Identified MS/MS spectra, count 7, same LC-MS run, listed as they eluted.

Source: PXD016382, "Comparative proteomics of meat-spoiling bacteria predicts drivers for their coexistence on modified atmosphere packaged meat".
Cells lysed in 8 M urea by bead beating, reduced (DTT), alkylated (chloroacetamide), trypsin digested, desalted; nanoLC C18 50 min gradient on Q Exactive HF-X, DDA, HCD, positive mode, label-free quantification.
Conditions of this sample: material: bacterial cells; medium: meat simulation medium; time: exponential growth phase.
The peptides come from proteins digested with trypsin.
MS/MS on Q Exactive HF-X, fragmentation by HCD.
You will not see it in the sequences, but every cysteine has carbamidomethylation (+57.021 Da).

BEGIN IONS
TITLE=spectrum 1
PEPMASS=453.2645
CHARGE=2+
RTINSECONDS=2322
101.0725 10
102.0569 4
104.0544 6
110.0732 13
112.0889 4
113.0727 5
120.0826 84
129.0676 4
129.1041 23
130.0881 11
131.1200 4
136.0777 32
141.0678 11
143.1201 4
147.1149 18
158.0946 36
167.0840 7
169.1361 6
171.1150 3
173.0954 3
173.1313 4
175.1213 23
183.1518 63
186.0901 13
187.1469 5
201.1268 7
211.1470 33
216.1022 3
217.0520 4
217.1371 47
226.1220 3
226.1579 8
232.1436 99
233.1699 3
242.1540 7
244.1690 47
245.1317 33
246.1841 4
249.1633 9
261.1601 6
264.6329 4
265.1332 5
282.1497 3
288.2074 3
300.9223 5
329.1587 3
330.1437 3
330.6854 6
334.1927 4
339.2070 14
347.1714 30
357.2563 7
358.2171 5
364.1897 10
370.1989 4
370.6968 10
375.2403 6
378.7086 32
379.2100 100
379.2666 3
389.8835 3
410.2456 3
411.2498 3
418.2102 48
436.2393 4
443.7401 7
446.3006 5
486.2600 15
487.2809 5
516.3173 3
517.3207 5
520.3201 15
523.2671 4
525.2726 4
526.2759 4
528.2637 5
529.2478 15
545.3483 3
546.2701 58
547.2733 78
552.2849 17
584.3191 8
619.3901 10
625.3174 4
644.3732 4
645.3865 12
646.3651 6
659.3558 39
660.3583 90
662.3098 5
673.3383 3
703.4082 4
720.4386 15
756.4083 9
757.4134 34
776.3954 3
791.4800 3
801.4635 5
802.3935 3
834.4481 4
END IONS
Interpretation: NATVYLPK
Confidence in the match: high, 90%
PTMs: none
Mass error: +13.9 ppm
Matched intensity: 16%
Identified fragments:
y1-H2O: 129.1041
y1-NH3: 130.0881
immonium Y: 136.0777
y1: 147.1149
a2: 158.0946
b2: 186.0901
y2-H2O: 226.1579
y2: 244.1690
y3: 357.2563
y4: 520.3201
y5: 619.3901
y6-NH3: 703.4082
y6: 720.4386
y7: 791.4800

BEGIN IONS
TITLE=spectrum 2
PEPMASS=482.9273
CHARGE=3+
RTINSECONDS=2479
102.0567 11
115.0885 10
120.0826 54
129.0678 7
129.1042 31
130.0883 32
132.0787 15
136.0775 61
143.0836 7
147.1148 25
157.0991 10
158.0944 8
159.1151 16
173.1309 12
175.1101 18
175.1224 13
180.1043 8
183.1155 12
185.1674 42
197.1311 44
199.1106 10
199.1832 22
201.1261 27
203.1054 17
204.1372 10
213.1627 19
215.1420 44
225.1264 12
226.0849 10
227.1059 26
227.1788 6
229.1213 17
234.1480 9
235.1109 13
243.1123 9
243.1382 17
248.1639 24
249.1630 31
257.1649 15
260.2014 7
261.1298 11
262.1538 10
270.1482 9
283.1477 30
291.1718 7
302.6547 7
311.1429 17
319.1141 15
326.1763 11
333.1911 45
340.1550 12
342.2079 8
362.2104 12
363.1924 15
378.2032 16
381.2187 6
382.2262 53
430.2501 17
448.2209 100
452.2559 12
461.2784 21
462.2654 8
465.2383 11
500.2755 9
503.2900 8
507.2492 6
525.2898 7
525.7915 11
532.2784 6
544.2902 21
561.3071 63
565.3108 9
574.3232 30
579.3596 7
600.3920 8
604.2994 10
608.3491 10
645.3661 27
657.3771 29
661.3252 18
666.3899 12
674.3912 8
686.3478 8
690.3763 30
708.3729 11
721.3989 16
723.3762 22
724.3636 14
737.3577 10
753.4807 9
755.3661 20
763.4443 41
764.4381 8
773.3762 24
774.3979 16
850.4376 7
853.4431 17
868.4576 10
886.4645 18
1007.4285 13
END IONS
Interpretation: KEELEGSLLDASR
Confidence in the match: very high, 99%
PTMs: none
Mass error: +16.5 ppm
Matched intensity: 20%
Identified fragments:
immonium E: 102.0567
y1-NH3: 158.0944
y1: 175.1224
y2: 262.1538
y3: 333.1911
y7(2+): 381.2187
y4: 448.2209
y9-H2O(2+): 465.2383
b4: 500.2755
y5: 561.3071
y6: 674.3912
b6: 686.3478
b7-H2O: 755.3661
b7: 773.3762
b8-H2O: 868.4576
b8: 886.4645

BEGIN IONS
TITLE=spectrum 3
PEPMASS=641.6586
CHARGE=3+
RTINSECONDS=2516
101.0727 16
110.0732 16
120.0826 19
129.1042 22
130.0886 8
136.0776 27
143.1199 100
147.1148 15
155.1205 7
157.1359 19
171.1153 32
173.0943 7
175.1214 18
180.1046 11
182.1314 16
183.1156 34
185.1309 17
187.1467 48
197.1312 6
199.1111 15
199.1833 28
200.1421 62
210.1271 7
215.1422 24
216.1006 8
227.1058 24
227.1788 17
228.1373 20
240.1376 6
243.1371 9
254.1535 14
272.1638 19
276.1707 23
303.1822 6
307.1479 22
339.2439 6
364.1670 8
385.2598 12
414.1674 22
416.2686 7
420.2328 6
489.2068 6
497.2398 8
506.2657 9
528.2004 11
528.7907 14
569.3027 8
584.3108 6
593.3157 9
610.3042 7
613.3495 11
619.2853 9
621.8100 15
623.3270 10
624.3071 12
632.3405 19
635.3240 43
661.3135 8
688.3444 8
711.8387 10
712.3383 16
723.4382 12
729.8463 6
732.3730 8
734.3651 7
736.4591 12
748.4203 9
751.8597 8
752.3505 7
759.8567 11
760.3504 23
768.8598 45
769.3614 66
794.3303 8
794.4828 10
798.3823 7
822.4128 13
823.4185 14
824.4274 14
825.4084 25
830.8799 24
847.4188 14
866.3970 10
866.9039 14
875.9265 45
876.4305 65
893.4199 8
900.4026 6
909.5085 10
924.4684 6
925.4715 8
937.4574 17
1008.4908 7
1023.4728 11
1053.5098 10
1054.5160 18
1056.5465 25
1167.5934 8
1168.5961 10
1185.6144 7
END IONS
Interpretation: KTPEHYYQQISQICK
Confidence in the match: high, 90%
PTMs: only the fixed ones
Mass error: +9.5 ppm
Matched intensity: 15%
Identified fragments:
immonium Q: 101.0727
immonium H: 110.0732
y1-H2O: 129.1042
y1-NH3: 130.0886
immonium Y: 136.0776
y1: 147.1148
y2: 307.1479
y3: 420.2328
y9(2+): 584.3108
b5: 593.3157
y5: 635.3240
b11(2+): 688.3444
y11(2+): 734.3651
y6: 748.4203
y13(2+): 847.4188
y9: 1167.5934
y9 isotope: 1168.5961

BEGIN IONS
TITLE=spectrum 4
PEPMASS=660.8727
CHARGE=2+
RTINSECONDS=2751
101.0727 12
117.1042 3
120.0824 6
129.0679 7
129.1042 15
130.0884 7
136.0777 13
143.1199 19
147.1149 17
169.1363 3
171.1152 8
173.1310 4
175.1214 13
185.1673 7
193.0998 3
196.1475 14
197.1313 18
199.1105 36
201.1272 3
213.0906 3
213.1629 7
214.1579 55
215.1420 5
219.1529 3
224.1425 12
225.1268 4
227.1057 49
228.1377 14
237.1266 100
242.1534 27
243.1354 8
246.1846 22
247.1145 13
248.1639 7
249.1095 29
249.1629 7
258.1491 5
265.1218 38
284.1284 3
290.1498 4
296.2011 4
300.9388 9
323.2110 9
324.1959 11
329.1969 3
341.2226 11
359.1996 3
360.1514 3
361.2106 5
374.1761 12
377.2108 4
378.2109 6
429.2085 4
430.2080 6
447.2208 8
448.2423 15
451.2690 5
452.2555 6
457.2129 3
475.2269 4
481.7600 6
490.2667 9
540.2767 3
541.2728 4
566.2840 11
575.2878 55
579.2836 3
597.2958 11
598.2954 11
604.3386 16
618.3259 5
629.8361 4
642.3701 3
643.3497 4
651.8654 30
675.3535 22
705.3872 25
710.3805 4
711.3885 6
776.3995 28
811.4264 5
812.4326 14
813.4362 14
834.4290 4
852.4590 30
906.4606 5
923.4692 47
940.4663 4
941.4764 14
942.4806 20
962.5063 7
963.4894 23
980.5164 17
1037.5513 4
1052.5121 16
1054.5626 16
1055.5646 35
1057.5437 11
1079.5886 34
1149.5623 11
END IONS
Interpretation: QIVQFTGVSDVK
Confidence in the match: very high, 99%
PTMs: none
Mass error: +16.9 ppm
Matched intensity: 33%
Identified fragments:
a1: 101.0727
immonium F: 120.0824
y1-H2O: 129.1042
y1-NH3: 130.0884
y1: 147.1149
a2: 214.1579
b2-H2O: 224.1425
b2-NH3: 225.1268
b2: 242.1534
y2: 246.1846
int. TGV: 258.1491
b3-H2O: 323.2110
b3-NH3: 324.1959
b3: 341.2226
y3: 361.2106
y4: 448.2423
b4-H2O: 451.2690
b4-NH3: 452.2555
y9-H2O(2+): 481.7600
y6: 604.3386
precursor-H2O(2+): 651.8654
y7: 705.3872
y8: 852.4590
y9-H2O: 962.5063
y9-NH3: 963.4894
y9: 980.5164
b10-H2O: 1057.5437
y10: 1079.5886
Probably mixed in: GLPEFTGQSIDR/2 at m/z 660.34, with b2 171.1152, y1 175.1214, y2 290.1498, y4 490.2667, y5 618.3259, y6 675.3535, y7 776.3995, y8 923.4692, y9 1052.5121, y10 1149.5623

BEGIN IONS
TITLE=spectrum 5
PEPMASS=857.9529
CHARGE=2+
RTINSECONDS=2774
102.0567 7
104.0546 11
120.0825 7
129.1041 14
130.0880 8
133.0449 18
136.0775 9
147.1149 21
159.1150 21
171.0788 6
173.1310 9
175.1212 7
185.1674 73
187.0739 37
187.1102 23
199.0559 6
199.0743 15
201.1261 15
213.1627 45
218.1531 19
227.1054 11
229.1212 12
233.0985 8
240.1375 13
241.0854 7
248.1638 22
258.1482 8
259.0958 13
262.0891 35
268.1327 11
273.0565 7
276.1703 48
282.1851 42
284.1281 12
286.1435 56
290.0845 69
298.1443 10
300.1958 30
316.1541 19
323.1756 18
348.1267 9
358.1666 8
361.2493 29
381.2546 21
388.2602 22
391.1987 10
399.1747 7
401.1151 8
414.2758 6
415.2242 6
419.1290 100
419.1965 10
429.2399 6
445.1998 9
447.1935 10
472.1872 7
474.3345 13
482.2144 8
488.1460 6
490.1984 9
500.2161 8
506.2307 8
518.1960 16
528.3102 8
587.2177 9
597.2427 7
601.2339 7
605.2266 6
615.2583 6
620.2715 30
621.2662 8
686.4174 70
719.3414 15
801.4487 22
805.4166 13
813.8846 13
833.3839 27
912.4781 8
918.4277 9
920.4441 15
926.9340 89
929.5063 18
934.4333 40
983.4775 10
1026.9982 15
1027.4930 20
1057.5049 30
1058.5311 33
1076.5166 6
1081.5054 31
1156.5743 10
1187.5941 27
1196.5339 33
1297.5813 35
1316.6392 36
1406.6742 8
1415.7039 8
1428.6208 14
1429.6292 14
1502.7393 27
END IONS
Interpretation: VISVEEEQDPDILTK
Confidence in the match: very high, 99%
PTMs: none
Mass error: +14.0 ppm
Matched intensity: 31%
Identified fragments:
immonium E: 102.0567
y1-H2O: 129.1041
y1-NH3: 130.0880
y1: 147.1149
a2: 185.1674
b2: 213.1627
y2: 248.1638
b3-H2O: 282.1851
int. SVE-H2O: 298.1443
b3: 300.1958
int. SVE: 316.1541
int. VEE: 358.1666
y3: 361.2493
b4-H2O: 381.2546
int. ISVE: 429.2399
int. SVEE: 445.1998
y4: 474.3345
b5: 528.3102
y6: 686.4174
y7: 801.4487
y8-NH3: 912.4781
y8: 929.5063
y10: 1187.5941
y11: 1316.6392
y12: 1415.7039
y13: 1502.7393
Probably mixed in: EGVMTDFTNVNDDTR/2 at m/z 857.39, with y1 175.1212, b2 187.0739, y2 276.1703, b3 286.1435, y3 391.1987, y4 506.2307, y5 620.2715, y6 719.3414, y7 833.3839, y8 934.4333, y9 1081.5054, y10 1196.5339, y11 1297.5813, y12 1428.6208

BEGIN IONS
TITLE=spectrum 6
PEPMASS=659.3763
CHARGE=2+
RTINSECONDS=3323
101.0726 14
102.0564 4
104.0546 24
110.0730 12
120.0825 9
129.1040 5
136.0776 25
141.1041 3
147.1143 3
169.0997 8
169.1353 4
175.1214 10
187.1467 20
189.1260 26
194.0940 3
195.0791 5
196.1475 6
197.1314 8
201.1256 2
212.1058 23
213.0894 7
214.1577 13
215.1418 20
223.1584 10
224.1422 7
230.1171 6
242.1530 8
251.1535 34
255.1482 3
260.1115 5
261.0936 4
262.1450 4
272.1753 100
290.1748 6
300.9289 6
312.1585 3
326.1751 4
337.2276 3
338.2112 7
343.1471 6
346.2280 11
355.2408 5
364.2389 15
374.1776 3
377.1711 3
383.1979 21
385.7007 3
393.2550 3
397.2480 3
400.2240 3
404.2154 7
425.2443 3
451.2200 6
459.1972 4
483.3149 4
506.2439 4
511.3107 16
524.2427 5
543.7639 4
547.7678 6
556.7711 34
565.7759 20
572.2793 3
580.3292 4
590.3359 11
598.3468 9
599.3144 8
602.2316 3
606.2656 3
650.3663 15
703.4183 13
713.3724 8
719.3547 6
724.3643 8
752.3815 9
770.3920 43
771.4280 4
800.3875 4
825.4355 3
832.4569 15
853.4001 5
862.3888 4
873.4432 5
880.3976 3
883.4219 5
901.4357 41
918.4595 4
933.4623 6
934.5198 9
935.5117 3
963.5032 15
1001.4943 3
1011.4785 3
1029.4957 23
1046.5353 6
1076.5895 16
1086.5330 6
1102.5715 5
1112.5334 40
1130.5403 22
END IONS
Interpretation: QLLMEITNLSR
Confidence in the match: high, 90%
PTMs: none
Mass error: +19.6 ppm
Matched intensity: 17%
Identified fragments:
a1: 101.0726
immonium E: 102.0564
immonium M: 104.0546
y1: 175.1214
a2: 214.1577
b2-H2O: 224.1422
b2: 242.1530
b3-H2O: 337.2276
b3-NH3: 338.2112
b3: 355.2408
y5: 590.3359
precursor-H2O(2+): 650.3663
y6: 703.4183
y7: 832.4569
y8: 963.5032
y9: 1076.5895
Probably mixed in: IPDVM[Oxidation]FIVDPR/2 at m/z 659.36, with y2 272.1753, b3 326.1751, b4 425.2443, b5 572.2793, b6 719.3547, b9 1046.5353

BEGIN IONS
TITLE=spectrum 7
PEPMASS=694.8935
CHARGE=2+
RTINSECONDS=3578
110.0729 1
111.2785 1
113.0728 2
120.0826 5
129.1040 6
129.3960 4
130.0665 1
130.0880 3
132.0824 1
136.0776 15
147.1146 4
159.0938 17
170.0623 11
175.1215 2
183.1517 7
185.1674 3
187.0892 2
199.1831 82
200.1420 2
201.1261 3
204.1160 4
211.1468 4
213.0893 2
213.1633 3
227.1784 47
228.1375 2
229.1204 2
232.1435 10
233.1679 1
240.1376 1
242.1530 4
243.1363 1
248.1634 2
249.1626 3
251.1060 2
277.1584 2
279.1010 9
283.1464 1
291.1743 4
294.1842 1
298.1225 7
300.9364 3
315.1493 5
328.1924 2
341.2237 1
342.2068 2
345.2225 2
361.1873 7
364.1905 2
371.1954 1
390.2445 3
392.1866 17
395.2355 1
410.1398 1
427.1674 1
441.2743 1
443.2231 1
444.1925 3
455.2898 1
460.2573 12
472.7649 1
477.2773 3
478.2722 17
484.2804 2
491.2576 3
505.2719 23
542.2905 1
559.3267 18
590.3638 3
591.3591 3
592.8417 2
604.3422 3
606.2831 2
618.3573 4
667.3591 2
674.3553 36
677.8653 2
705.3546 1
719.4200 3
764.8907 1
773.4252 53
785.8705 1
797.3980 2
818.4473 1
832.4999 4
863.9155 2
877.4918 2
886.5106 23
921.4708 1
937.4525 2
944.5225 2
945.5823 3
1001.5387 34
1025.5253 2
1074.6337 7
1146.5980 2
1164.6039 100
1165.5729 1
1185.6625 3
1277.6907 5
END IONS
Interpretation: WQELLQIPSFK
Confidence in the match: high, 90%
PTMs: none
Mass error: +16.2 ppm
Matched intensity: 15%
Identified fragments:
immonium F: 120.0826
y1-H2O: 129.1040
y1-NH3: 130.0880
y1: 147.1146
immonium W: 159.0938
y2-NH3: 277.1584
y2: 294.1842
b2-NH3: 298.1225
b2: 315.1493
y3-NH3: 364.1905
b3-NH3: 427.1674
b3: 444.1925
y4-H2O: 460.2573
y4: 478.2722
y5: 591.3591
y10-H2O(2+): 592.8417
y6: 719.4200
y7: 832.4999
y8: 945.5823
y9: 1074.6337
y10-NH3: 1185.6625
Probably mixed in: IIYDIVDVVEGR/2 at m/z 695.89, with y1 175.1215, b2 227.1784, y2 232.1435, y3 361.1873, b3 390.2445, b4 505.2719, y5 559.3267, b5 618.3573, y6 674.3553, y7 773.4252, y8 886.5106, y9 1001.5387, y10 1164.6039, y11 1277.6907